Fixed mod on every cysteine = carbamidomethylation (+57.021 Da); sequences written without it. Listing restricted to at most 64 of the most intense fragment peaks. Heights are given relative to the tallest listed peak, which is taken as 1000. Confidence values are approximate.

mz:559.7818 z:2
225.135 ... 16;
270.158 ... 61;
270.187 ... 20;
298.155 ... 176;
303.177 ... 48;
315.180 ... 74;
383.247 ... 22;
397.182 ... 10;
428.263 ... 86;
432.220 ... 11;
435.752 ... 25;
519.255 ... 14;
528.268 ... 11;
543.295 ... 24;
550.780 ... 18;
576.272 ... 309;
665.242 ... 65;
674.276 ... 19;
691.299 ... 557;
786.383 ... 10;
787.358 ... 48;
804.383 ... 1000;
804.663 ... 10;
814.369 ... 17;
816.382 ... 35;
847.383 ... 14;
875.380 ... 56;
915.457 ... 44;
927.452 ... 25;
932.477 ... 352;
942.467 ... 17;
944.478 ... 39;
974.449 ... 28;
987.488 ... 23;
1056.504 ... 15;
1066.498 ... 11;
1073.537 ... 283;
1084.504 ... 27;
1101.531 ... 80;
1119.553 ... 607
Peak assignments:
y7	804.383
y6	691.299
y8	932.477
y5	576.272
b2-NH3	298.155
b3	428.263
b2	315.180
y7-NH3	787.358
y2	303.177
y8-NH3	915.457
b7	816.382
b4	543.295
y6-NH3	674.276
precursor-H2O(2+)	550.780
y4	519.255
y3	432.220
Assignment: WKIDGSEQR (almost certain, 99%)
Precursor error: -2.3 ppm
Cleavages seen: 7 of 8
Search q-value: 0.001
Protein: Ig kappa chain C region, A allele (P01836)
Protein positions: 40-48
Organism: Rattus norvegicus
Measured neutral mass: 1117.549 Da

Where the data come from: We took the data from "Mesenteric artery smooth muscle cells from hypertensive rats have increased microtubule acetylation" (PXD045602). The sample derives from Rattus norvegicus. Recorded for this sample: material: mesenteric artery; extract: anti-acetylated tubulin immunoprecipitation, trypsin and Glu-C digest. Proteins were digested with trypsin. Mass spectrometer: timsTOF Pro. Where isotope peaks gave a fragment's charge, it was converted to its singly charged m/z.